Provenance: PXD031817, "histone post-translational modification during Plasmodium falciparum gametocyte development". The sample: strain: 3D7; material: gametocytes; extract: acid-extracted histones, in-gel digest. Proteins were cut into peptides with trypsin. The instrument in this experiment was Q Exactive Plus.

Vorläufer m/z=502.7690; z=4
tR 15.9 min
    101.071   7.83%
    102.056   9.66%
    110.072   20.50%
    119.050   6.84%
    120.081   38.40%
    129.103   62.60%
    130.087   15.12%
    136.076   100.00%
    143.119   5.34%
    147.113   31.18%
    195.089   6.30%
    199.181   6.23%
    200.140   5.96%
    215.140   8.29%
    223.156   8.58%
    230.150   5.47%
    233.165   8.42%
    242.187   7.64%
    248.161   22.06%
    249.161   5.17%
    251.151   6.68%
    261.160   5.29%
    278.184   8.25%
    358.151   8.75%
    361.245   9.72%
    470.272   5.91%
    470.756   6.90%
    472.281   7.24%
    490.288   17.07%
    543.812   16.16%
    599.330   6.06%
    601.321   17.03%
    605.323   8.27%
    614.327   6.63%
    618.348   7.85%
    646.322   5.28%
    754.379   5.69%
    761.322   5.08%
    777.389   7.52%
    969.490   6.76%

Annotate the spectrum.
136.076 -> imm Y, 129.103 -> y1-H2O, 147.113 -> y1, 248.161 -> y2, 110.072 -> imm H, 490.288 -> y4, 601.321 -> y5-NH3, 130.087 -> y1-NH3, 361.245 -> y3, 102.056 -> imm E, 358.151 -> internal YGH, 215.140 -> internal LT, 605.323 -> b11-H2O^2+, 618.348 -> y5, 101.071 -> imm Q, 242.187 -> b2, 472.281 -> y4-H2O, 470.756 -> b8^2+, 969.490 -> y8, 614.327 -> b11^2+, 195.089 -> internal GH, 470.272 -> b4, 230.150 -> y2-H2O

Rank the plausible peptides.
LKNNLYGHVTSYQELTK (prob. 99%)

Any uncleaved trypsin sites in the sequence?
1, after K2.

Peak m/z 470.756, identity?
The ion b8^2+ gives the peak at m/z 470.756; it corresponds to the first 8 residues (LKNNLYGH), charge 2+.

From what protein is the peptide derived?
DnaJ homolog subfamily C member 16 (PF3D7_1108700, Q8IIR6), residues 391 to 407.